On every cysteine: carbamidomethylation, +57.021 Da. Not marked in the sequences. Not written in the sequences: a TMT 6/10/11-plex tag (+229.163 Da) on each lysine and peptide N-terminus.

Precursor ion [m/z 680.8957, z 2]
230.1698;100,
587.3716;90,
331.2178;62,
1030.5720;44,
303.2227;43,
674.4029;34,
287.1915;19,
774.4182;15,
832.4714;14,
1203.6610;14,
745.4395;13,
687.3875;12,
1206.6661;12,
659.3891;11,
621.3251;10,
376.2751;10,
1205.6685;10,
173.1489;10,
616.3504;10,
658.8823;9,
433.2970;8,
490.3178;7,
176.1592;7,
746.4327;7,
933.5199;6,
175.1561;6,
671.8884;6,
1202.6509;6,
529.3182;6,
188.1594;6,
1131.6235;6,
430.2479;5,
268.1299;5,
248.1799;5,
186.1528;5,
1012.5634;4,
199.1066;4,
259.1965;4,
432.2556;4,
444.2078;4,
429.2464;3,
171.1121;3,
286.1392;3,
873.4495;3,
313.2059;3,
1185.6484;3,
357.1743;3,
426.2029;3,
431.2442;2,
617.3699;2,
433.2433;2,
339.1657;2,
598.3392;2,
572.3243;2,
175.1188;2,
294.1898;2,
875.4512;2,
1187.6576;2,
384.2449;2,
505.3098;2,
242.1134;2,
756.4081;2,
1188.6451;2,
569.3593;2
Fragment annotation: y1 +K 376.28; y2 +G 433.30; y3 +G 490.32; y4 +P 587.37; y5 +S 674.40; y6 +A 745.44; y7 +S 832.47; y8 +T 933.52; y9 +P 1030.57; b1 +T 331.22; b3 +PT 529.32; b4 +S 616.35; b5 +A 687.39; b6 +S 774.42; y4-H2O 569.36; y9-H2O 1012.56; b4-H2O 598.34; b6-H2O 756.41; a1 303.22; a5 659.39; prec-H2O²⁺ 671.89; int(PT-CO) 171.11; int(PT) 199.11; int(SPG) 242.11; int(PTS-H2O) 268.13; int(PTS) 286.14; int(PTSA) 357.17; int(PTSAS) 444.21; cleaved tag 230.17
Possible sequences:
- TPTSASPGGK (0.99)
Modifications: only the fixed ones
Calculated monoisotopic mass: 1359.7764 Da
Mass error: +0.3 ppm
Share of listed intensity explained: 74%
From protein: MKI67 FHA domain-interacting nucleolar phosphoprotein (Nifk, Q91VE6)
Location: 299-308
Taxon: Mus musculus
Precursor neutral mass: 1359.777 Da

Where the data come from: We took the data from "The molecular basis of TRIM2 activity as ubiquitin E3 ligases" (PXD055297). Organisms in this study: Homo sapiens and Mus musculus. Sample conditions: method: TMT isobaric labelling, high pH reversed-phase fractionation, nanoLC-MS/MS DDA; fraction: fraction 11. The peptides result from digestion with trypsin. The peptide ions were fragmented by HCD.